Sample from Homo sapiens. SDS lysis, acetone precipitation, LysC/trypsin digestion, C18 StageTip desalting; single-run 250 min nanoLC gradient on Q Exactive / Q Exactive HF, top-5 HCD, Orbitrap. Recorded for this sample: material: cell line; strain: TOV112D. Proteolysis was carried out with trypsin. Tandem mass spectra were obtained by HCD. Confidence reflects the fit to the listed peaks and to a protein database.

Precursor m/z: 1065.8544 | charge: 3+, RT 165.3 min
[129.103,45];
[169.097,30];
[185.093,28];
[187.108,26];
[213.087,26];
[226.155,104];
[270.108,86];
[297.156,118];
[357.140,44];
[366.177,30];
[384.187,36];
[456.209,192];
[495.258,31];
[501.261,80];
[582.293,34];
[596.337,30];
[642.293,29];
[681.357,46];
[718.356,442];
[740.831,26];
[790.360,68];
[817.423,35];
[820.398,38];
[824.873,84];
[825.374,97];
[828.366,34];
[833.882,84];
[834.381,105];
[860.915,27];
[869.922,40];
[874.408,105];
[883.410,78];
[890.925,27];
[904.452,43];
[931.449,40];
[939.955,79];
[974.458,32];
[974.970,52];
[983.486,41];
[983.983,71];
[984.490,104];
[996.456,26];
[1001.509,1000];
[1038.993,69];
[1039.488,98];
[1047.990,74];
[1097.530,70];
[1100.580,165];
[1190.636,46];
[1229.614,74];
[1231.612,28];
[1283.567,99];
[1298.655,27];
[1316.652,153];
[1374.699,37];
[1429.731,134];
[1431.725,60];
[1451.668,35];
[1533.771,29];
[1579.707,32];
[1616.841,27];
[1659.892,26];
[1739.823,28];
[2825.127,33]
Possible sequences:
#1 VSGPDPKPGSNC[Carbamidomethyl]SPAQSVLSEVPSVPTNGMAK at M+1 (confidence 90%)
Calculated monoisotopic mass: 3193.5384 Da; Explained intensity: 88%; Backbone bonds with an ion: 15 of 31; From protein: Ubiquitin-like modifier-activating enzyme 1 (UBA1, P22314); Position in protein: 12-43; Species: Homo sapiens; Measured neutral mass: 3194.541 Da (M+1 peak); Order not shown by the fragments: V1-S2, G3-D5, P6-K7, P8-S13, P14-A15, P26-K32
Matched peaks: 129.103 = y1-H2O+ | 169.097 = b2-H2O+ | 185.093 = int(SP) | 187.108 = b2+ | 213.087 = int(PD) | 226.155 = int(PK) | 270.108 = int(GPD) | 297.156 = int(PAQ) | 357.140 = int(SGPD) | 384.187 = int(SPAQ) | 456.209 = b5+ | 501.261 = y10++ | 596.337 = int(PAQSVL) | 642.293 = b13++ | 681.357 = b7+ | 718.356 = y7+ | 790.360 = b16++ | 817.423 = y8+ | 824.873 = b17-H2O++ | 825.374 = b17-NH3++ | 833.882 = b17++ | 834.381 = b17++ iso1 | 874.408 = b18-H2O++ | 883.410 = b18++ | 904.452 = y9+ | 931.449 = b19-NH3++ | 939.955 = b19++ | 974.458 = b20-H2O++ | 974.970 = b20-NH3++ | 983.486 = b20++ | 983.983 = b20++ iso1 | 984.490 = y10-NH3+ | 1001.509 = y10+ | 1038.993 = b21-H2O++ | 1039.488 = b21-NH3++ | 1047.990 = b21++ | 1097.530 = b22++ | 1100.580 = y11+ | 1229.614 = y12+ | 1283.567 = b13+ | 1298.655 = y13-H2O+ | 1316.652 = y13+ | 1429.731 = y14+ | 1451.668 = b15+ | 1579.707 = b16+